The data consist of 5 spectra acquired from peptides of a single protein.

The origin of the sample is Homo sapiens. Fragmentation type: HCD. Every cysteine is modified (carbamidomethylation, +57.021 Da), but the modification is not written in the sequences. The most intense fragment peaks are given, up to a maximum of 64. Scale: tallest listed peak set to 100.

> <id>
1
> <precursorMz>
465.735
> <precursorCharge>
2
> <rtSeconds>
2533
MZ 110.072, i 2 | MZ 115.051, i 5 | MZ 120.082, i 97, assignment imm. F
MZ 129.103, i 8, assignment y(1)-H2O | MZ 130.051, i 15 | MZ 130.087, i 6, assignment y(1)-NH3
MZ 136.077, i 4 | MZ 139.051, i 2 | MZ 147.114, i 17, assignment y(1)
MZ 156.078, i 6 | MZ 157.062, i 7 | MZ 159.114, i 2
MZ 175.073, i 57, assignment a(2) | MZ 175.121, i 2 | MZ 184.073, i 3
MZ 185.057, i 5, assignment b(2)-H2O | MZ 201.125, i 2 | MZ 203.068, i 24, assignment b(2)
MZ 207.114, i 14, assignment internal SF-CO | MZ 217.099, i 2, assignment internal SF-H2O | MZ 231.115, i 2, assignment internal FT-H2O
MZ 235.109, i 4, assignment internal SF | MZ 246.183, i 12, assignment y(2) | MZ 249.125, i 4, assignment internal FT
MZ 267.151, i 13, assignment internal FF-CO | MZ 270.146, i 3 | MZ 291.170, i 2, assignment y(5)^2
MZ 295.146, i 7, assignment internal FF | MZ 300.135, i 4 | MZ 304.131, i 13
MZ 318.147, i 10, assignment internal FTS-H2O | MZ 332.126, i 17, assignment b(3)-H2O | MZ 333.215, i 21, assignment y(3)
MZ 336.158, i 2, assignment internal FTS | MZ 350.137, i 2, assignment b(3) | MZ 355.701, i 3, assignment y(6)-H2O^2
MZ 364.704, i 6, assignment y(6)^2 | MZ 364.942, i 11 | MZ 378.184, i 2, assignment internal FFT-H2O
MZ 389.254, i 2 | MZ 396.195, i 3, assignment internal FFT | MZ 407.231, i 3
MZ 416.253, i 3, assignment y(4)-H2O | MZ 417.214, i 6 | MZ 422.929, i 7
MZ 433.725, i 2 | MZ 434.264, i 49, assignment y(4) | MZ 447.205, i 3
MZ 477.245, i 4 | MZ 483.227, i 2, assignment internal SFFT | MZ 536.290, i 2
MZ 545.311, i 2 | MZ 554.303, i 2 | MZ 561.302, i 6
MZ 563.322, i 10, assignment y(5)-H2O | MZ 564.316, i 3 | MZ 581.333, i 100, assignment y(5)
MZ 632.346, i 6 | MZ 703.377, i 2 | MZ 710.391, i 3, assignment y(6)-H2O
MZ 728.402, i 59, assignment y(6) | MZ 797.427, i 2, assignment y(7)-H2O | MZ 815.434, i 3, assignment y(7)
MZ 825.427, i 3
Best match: DSFFTSVK 99%

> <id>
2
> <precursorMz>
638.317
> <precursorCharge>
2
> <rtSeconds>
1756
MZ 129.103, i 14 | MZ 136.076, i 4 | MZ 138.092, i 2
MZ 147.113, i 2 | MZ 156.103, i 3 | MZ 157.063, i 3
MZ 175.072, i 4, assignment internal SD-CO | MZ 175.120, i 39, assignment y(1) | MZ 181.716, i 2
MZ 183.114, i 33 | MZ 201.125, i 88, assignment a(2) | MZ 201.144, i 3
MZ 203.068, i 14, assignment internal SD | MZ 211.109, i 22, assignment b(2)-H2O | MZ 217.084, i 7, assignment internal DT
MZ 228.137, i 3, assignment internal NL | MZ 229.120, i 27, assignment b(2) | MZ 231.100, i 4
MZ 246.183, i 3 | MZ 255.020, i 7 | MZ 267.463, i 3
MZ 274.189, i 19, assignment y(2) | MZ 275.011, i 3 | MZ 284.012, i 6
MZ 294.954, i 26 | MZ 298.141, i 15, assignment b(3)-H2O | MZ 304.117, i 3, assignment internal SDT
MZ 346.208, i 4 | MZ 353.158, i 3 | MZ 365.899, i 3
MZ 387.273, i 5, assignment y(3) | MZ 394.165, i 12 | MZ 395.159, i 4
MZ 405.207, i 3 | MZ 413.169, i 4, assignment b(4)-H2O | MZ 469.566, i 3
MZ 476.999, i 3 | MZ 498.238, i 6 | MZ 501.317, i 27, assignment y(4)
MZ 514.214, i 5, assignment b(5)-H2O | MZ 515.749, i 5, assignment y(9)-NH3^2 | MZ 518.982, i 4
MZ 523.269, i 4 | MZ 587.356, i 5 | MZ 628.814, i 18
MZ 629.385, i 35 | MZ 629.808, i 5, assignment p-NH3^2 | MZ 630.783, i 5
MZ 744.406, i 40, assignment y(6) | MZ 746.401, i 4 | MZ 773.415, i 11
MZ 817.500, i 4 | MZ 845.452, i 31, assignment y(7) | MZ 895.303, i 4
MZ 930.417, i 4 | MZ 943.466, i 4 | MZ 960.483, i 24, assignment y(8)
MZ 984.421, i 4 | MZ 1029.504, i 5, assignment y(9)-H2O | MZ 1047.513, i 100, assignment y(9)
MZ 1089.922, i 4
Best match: EVSDTDQNLVR 99%

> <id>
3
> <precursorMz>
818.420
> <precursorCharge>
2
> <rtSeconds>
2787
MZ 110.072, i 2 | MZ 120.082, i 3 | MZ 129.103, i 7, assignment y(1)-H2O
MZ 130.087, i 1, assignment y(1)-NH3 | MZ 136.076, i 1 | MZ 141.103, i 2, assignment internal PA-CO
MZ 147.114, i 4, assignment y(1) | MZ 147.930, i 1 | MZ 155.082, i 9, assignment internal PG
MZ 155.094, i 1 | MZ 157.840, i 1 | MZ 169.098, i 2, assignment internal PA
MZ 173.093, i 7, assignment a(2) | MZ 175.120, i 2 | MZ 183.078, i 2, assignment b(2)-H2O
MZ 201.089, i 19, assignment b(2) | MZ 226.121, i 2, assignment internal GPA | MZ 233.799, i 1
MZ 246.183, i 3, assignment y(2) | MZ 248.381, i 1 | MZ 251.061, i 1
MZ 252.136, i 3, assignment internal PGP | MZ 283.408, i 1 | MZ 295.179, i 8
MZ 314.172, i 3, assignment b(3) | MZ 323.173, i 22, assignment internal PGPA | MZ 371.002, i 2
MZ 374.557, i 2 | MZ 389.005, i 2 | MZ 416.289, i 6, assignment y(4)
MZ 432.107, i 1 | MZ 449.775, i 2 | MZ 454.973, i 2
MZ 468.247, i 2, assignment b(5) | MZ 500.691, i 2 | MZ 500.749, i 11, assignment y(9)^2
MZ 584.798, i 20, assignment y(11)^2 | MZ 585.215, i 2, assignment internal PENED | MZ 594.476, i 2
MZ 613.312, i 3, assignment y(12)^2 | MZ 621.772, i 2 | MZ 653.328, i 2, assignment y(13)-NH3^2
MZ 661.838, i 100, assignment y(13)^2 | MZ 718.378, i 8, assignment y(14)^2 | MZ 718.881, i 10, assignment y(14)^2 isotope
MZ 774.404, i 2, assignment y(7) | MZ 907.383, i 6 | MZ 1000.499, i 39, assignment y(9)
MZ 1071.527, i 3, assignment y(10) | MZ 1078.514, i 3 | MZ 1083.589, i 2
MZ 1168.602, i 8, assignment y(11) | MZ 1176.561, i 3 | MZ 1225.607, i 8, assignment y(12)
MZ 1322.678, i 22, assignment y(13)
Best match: EALPGPAPENEDGLVK 99%

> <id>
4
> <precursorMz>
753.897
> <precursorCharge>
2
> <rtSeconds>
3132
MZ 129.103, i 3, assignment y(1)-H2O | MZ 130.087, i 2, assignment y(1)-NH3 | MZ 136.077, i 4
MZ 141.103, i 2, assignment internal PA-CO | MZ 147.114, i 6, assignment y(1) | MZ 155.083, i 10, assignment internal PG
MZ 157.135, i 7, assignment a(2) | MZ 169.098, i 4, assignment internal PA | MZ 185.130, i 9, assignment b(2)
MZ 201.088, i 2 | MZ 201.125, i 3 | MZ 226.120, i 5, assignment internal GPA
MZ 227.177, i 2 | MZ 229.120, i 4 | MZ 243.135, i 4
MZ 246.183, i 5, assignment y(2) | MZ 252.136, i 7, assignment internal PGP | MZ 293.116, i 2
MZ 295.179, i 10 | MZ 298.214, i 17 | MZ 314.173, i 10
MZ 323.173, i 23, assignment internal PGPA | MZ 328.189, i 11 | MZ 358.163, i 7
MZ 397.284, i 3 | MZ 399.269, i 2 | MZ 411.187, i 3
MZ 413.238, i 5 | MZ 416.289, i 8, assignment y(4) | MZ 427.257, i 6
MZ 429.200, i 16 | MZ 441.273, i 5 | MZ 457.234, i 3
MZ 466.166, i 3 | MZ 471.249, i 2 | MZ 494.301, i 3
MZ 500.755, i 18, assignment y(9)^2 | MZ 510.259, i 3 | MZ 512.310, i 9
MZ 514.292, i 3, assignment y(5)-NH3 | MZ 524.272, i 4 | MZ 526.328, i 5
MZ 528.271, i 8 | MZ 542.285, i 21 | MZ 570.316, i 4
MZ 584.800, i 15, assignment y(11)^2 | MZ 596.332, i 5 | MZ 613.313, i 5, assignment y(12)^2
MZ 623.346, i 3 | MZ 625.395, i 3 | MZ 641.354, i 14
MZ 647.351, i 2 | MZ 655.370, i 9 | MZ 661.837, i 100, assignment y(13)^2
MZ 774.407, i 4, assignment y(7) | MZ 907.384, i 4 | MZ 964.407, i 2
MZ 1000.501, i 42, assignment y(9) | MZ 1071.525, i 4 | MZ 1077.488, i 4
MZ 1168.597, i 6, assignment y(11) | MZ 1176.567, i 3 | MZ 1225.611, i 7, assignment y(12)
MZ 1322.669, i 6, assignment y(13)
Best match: ALPGPAPENEDGLVK 99%

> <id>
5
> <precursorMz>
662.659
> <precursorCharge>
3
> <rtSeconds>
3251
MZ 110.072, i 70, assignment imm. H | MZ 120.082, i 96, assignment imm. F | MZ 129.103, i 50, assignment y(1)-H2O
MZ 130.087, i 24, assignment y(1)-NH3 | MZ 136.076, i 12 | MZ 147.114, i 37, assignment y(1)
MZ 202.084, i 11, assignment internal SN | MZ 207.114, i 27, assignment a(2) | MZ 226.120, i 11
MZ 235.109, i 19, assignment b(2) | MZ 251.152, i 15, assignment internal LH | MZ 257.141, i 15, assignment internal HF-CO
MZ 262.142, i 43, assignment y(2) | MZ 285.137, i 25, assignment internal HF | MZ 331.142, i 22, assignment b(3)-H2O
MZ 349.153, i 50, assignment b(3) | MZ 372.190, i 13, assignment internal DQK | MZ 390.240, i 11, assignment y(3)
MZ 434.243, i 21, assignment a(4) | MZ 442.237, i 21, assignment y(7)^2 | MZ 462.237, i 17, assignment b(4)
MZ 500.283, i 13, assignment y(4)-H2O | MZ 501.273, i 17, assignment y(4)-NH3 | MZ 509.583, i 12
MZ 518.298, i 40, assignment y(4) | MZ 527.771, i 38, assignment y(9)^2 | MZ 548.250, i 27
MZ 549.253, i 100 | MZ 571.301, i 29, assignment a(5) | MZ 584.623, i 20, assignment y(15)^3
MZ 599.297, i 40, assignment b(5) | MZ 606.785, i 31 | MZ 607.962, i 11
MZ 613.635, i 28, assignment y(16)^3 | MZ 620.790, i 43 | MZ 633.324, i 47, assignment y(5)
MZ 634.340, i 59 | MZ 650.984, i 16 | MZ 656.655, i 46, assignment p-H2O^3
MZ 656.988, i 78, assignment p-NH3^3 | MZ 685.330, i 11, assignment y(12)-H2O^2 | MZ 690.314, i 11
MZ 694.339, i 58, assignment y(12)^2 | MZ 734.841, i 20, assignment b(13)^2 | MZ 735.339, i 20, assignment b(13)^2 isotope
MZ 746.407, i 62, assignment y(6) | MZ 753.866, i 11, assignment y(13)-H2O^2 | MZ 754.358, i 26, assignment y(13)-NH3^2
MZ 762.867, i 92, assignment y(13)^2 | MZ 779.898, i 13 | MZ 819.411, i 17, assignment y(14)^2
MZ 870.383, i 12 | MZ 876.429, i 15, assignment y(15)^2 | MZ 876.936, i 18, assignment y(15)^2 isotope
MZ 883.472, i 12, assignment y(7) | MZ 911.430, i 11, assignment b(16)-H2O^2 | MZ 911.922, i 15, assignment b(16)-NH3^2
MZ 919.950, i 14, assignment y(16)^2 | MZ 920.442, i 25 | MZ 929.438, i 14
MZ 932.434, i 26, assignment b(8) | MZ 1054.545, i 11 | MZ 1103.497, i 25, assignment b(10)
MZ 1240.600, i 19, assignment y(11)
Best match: FSNLHFADNGHLDQKDK 99%

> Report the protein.
PiggyBac transposable element-derived protein 1 (PGBD1, Q96JS3).

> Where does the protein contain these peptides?
EALPGPAPENEDGLVK (3-18), ALPGPAPENEDGLVK (4-18), EVSDTDQNLVR (480-490), FSNLHFADNGHLDQKDK (502-518), DSFFTSVK (627-634).

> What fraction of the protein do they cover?
Out of 809 residues, 52; that is 6%.